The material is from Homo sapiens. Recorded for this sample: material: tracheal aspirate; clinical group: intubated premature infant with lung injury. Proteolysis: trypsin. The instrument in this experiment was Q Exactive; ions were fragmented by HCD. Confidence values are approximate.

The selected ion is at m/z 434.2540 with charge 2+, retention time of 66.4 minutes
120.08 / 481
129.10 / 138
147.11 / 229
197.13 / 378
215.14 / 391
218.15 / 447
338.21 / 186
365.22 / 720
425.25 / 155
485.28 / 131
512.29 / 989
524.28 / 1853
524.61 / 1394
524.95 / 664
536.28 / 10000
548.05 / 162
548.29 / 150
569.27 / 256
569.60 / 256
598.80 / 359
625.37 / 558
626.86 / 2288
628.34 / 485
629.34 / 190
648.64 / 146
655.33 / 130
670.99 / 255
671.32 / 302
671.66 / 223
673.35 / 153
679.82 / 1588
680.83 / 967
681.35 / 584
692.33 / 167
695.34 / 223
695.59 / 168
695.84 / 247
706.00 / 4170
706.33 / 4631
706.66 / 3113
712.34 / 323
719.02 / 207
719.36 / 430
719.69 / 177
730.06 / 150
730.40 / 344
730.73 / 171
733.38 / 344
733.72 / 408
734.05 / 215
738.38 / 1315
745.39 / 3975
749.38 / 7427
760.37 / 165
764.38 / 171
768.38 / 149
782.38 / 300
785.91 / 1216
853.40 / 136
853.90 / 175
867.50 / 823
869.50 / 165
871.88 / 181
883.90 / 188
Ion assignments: 147.11: y1+ +K | 218.15: y2+ +A | 365.22: y3+ +F | 512.29: y4+ +F | 625.37: y5+ +L | 129.10: y1-H2O+ | 338.21: b3-H2O+ | 485.28: b4-H2O+ | 215.14: a2+ | 425.25: p-H2O++ | 867.50: p+ | 120.08: immonium F
Putative peptide: ELLFFAK [80%]
Neutral mass: 866.493 Da